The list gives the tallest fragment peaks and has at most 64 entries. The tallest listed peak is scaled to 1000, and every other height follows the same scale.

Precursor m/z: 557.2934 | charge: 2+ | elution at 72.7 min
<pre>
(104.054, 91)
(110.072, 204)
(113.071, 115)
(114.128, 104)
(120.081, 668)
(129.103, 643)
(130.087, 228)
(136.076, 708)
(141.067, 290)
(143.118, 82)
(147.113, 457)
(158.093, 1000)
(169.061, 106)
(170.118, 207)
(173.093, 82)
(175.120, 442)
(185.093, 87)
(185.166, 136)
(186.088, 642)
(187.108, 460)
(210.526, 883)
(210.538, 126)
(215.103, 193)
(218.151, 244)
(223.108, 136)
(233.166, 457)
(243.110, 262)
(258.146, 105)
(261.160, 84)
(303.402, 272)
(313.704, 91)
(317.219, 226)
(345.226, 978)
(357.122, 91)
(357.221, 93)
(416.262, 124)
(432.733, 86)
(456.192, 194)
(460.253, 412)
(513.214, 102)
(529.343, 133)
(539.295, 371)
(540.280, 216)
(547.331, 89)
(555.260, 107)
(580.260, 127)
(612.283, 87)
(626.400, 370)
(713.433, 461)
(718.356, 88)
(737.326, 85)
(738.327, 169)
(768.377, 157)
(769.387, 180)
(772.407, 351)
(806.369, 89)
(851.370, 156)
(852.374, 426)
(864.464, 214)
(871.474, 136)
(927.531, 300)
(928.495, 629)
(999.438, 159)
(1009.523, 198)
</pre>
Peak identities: 147.11: y1 +K, 218.15: y2 +A, 317.22: y3 +V, 547.33: y5 +MV, 772.41: y8 +D(-18.01)GA, 871.47: y9 +V, 928.50: y10 +G, 186.09: b2 +NA, 243.11: b3 +G, 129.10: y1-H2O, 130.09: y1-NH3, 169.06: b2-NH3, 158.09: a2, 357.12: int(D(-18.01)GAM), 104.05: M immonium
Possible sequences:
1. NAGVD(-18.01)GAMVVAK (confidence 0.85)
Explained intensity: 30% | Cleavages seen: 7 of 11 | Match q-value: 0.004 | Measured neutral mass: 1112.572 Da | Order taken from the database: N1-A2, D5-A7, M8-V9

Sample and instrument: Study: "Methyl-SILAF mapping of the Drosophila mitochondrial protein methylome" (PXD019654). The sample was sourced from Drosophila melanogaster. Digested with trypsin. The peptide ions were fragmented by HCD.